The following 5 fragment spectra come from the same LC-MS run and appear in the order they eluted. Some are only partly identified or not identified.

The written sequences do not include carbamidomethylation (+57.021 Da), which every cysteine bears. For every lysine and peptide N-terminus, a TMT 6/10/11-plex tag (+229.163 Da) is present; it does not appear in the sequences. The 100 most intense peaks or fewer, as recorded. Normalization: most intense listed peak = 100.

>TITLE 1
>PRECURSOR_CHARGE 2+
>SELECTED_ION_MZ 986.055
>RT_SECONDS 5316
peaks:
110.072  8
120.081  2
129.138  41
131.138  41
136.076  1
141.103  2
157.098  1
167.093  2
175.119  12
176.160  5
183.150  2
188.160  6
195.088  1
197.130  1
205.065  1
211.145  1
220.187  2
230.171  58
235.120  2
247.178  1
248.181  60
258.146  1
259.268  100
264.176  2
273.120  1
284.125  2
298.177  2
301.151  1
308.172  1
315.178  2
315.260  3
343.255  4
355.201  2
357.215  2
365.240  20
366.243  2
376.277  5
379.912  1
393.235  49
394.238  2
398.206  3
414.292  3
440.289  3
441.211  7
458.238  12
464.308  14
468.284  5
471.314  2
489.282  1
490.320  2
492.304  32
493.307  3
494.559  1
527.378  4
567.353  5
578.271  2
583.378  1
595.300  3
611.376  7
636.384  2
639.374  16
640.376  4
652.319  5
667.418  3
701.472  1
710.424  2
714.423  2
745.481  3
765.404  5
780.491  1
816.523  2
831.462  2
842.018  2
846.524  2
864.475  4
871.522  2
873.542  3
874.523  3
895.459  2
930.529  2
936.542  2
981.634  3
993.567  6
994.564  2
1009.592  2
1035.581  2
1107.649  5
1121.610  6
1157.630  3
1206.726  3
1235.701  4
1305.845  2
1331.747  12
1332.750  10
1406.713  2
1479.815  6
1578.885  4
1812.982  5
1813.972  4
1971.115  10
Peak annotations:
y1 +R 175.119
y4 +PAD 458.238
y5 +H 595.300
y6 +G 652.319
y7 +I 765.404
y8 +V 864.475
y9++ +L 489.282
y11 +SG 1121.610
y13 +PL 1331.747
b1 +Y 393.235
b2 +V 492.304
b3 +F 639.374
b6 +PLS 936.542
b7 +G 993.567
y2-NH3 273.120
y4-NH3 441.211
y5-NH3 578.271
a1 365.240
a2 464.308
a3 611.376
LSG internal 258.146
PAD internal 284.125
PLS internal 298.177
IGH internal 308.172
PLSG internal 355.201
SGLV internal 357.215
PLSGL internal 468.284
PLSGLV internal 567.353
imm(H) 110.072
imm(F) 120.081
imm(Y) 136.076
whole tag 230.171
reporter ion 129.138
reporter ion 131.138
a1 isotope 366.243
b1 isotope 394.238
b2 isotope 493.307
b3 isotope 640.376
b7 isotope 994.564
y13 isotope 1332.750
Peptide call: YVFPLSGLVIGHPADR with an M+1 precursor (99%)
Elemental formula: C90[13C]4H145N22[15N]O23 | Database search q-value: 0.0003 | Species: Bacillus subtilis | Residues whose order the peaks leave open: P4-L5, P13-D15

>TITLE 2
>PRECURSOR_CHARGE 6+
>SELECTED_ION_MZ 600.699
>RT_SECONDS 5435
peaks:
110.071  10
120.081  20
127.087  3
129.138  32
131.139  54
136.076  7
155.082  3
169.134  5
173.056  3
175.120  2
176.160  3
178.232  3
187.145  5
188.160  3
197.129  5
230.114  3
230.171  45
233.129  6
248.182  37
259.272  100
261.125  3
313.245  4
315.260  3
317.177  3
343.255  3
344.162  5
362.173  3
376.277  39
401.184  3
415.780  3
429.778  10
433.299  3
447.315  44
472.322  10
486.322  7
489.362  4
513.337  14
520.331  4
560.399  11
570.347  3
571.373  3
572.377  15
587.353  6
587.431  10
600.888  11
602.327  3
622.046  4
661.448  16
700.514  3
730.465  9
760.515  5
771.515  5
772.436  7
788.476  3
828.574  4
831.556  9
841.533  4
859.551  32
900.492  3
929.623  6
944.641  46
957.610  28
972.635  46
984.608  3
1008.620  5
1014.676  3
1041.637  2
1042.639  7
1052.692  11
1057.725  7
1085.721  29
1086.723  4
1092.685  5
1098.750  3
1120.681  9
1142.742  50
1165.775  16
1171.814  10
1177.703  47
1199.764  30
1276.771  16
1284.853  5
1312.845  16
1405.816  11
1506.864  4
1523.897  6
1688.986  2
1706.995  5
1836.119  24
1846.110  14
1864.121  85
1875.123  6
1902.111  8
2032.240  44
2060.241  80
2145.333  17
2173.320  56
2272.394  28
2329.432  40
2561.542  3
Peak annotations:
y1 +K 376.277
y2 +A 447.315
y3 +L 560.399
y4 +T 661.448
y5 +V 760.515
b1 +I 343.255
b2 +K 700.514
b3 +Q 828.574
b4 +E 957.610
b5 +Y 1120.681
b6 +G 1177.703
b7 +V 1276.771
b8 +E 1405.816
b9 +T 1506.864
b10 +K 1864.121
b10+++ 622.046
b12 +PV 2060.241
b13 +I 2173.320
b14 +V 2272.394
b15 +G 2329.432
b10-H2O 1846.110
a1 315.260
a4 929.623
a5 1092.685
a10 1836.119
a12 2032.240
a13 2145.333
GP-CO internal 127.087
GP internal 155.082
PV-CO internal 169.134
PV internal 197.129
PY-CO internal 233.129
PY internal 261.125
PYT-H2O internal 344.162
PYT internal 362.173
KQ internal 486.322
imm(F) 120.081
imm(Y) 136.076
whole tag 230.171
reporter ion 129.138
reporter ion 131.139
Peptide call: IKQEYGVETKPVIVGPYTFVTLAK with an M+2 precursor (99%)
Elemental formula: C159[13C]16H282N32[15N]4O43 | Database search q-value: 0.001 | Species: Bacillus subtilis | Residues whose order the peaks leave open: P11-V12, P16-F19

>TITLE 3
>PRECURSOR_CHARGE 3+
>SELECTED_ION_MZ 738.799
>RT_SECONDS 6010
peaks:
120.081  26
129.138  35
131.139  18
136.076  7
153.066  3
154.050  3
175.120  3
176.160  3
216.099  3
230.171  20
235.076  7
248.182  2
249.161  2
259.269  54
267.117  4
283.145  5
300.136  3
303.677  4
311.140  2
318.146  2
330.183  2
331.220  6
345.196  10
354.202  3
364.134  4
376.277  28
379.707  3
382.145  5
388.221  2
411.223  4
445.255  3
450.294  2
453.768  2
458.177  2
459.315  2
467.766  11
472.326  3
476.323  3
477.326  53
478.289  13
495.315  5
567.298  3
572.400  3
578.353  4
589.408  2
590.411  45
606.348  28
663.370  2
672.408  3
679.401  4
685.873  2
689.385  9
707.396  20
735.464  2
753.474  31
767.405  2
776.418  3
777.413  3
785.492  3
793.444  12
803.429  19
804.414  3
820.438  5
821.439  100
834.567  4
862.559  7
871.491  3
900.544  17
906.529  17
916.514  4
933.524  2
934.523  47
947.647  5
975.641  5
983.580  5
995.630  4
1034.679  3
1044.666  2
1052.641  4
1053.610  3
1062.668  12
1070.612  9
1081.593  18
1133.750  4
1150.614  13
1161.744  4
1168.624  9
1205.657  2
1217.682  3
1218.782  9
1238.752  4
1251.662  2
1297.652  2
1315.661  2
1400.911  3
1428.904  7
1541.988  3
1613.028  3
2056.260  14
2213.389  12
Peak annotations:
y1 +R 175.120
y4 +AII 472.326
y6 +AE 672.408
y7 +L 785.492
y9 +PL 995.630
y12 +SVG 1238.752
b3 +FKQ 862.559
b4 +L 975.641
b5 +S 1062.668
b6 +V 1161.744
b9 +GPL 1428.904
b10 +L 1541.988
b11 +A 1613.028
b5-H2O 1044.666
a3 834.567
a4 947.647
a5 1034.679
a6 1133.750
a9 1400.911
p 2213.389
imm(F) 120.081
whole tag 230.171
reporter ion 129.138
reporter ion 131.139
Peptide call: FKQLSVGPLLAEAIIR with an M+1 precursor (90%)
Elemental formula: C98[13C]8H179N23[15N]2O25 | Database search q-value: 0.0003 | Species: Bacillus subtilis | Residues whose order the peaks leave open: F1-Q3, P8-L9, A13-I15

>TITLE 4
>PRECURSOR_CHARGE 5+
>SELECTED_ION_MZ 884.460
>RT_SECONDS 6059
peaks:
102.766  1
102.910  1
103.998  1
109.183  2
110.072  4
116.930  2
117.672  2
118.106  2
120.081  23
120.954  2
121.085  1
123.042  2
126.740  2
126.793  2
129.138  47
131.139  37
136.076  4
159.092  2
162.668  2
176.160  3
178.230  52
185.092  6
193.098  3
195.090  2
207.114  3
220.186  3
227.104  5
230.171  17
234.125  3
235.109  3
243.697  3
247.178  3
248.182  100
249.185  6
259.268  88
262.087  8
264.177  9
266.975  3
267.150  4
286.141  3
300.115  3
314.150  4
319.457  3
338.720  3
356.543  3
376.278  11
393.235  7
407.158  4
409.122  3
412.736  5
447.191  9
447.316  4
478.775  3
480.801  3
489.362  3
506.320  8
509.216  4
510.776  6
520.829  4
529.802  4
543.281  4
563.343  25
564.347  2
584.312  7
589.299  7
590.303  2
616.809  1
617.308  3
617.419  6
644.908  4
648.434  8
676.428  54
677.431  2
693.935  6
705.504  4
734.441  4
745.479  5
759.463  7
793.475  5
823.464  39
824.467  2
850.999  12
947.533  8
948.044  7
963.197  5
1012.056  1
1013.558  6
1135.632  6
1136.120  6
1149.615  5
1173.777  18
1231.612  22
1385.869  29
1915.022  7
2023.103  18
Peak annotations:
y1 +K 376.278
y2 +I 489.362
y3 +Q 617.419
y4 +Q 745.479
y6 +KA 1173.777
y7++ +D 644.908
y8 +P 1385.869
y10++ +AE 793.475
y13++ +GHN 947.533
y14 +E 2023.103
y14++ 1012.056
b1 +Y 393.235
b2 +I 506.320
b3 +G 563.343
b4 +I 676.428
b5 +M(ox) 823.464
b5-CH4SO 759.463
a4 648.434
VEG internal 286.141
imm(H) 110.072
imm(F) 120.081
imm(Y) 136.076
whole tag 230.171
reporter ion 129.138
reporter ion 131.139
imm(F) isotope 121.085
b3 isotope 564.347
b4 isotope 677.431
b5 isotope 824.467
Peptide call: YIGIM(ox)MN(deam)FFGVPSFEGIFVEGHNAEPDKAQQIK (65%) or YIGIM(ox)MNFFGVPSFEGIFVEGHNAEPDKAQQIK with an M+1 precursor (20%)
Deamidation and a 13C precursor both add about 1 Da.
Species: Bacillus subtilis

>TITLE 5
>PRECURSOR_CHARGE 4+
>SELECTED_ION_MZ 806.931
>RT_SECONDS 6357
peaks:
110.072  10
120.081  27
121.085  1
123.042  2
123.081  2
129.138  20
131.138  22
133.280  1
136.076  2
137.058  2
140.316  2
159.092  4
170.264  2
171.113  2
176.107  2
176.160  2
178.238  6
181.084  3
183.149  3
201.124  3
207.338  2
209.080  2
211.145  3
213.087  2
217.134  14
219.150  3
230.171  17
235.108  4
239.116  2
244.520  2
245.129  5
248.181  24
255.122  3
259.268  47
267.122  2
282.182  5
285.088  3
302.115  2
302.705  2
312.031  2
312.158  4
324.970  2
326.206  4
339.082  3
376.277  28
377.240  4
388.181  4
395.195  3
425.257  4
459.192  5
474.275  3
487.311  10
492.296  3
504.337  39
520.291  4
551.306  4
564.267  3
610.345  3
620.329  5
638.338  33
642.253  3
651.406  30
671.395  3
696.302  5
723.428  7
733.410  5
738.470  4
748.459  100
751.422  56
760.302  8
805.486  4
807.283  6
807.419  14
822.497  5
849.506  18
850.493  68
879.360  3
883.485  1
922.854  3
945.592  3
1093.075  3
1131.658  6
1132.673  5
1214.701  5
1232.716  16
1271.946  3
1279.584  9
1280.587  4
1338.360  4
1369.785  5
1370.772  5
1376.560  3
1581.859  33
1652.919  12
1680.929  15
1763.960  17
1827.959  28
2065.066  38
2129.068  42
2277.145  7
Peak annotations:
y1 +K 376.277
y2 +Q 504.337
y3 +F 651.406
y3++ 326.206
y4 +P 748.459
y5 +T 849.506
y5++ 425.257
b1 +F 377.240
b3 +SS 551.306
b4 +S 638.338
b5 +I 751.422
b6 +V 850.493
b9 +PLA 1131.658
b10 +T 1232.716
b11 +H 1369.785
b13 +PD 1581.859
b14 +V 1680.929
b15 +M(ox) 1827.959
b17 +WD 2129.068
y2-NH3 487.311
b4-H2O 620.329
b5-H2O 733.410
b10-H2O 1214.701
b15-CH4SO 1763.960
b17-CH4SO 2065.066
a4 610.345
a5 723.428
a6 822.497
a14 1652.919
PL-CO internal 183.149
SI internal 201.124
PL internal 211.145
PD internal 213.087
PF-CO internal 217.134
TH internal 239.116
PF internal 245.129
PLA internal 282.182
WD internal 302.115
PDV internal 312.158
PDVM(ox) internal 459.192
PLATH internal 520.291
PDVM(ox)WD internal 760.302
imm(H) 110.072
imm(F) 120.081
imm(W) 159.092
whole tag 230.171
reporter ion 129.138
reporter ion 131.138
imm(F) isotope 121.085
Peptide call: FSSSIVPLATHPDVM(ox)WDFVTPFQK with an M+1 precursor (90%) or FSSSIVPLATHPDVMW(ox)DFVTPFQK with an M+1 precursor (5%)
Localization is not certain.
Elemental formula: C146[13C]8H229N31[15N]2O40S | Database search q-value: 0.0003 | Species: Bacillus subtilis | Residues whose order the peaks leave open: P7-A9, P12-D13, W16-D17, F18-V19

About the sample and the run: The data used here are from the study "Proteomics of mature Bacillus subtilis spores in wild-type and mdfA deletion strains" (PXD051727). Sample source (organism): Bacillus subtilis PY79. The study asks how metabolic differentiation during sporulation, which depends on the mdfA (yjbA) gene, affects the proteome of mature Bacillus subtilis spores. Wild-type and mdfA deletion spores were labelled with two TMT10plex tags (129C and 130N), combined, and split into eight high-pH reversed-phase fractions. Conditions of this sample: strain: PY79; material: mature spores; extract: high pH reversed-phase peptide fraction; fraction: 8. The sample was digested using trypsin. Spectra from Orbitrap Fusion.